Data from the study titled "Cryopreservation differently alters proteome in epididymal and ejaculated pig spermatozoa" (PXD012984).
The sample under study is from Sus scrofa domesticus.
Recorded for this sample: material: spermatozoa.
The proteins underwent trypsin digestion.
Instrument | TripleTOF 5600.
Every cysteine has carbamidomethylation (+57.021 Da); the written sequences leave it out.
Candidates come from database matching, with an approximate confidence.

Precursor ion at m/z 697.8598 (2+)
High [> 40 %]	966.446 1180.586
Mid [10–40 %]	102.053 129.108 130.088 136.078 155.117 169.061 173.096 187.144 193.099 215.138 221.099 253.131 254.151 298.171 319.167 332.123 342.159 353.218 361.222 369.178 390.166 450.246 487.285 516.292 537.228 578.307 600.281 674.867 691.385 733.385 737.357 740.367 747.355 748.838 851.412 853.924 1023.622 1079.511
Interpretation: TLTIDCIQFQR (prob. 0.99)
Mass error: +1.9 ppm
Explained intensity: 44%
Bond coverage: 7 of 10
Observed mass: 1393.705 Da
Order not fixed by the main ion series: T1-L2, F9-R11
Fragment assignments: y9 (1180.586), y7 (966.446), y8 (1079.511), a2 (187.144), y3 (450.246), y4 (578.307), y6 (851.412), y5 (691.385), b2 (215.138), b3-H2O (298.171)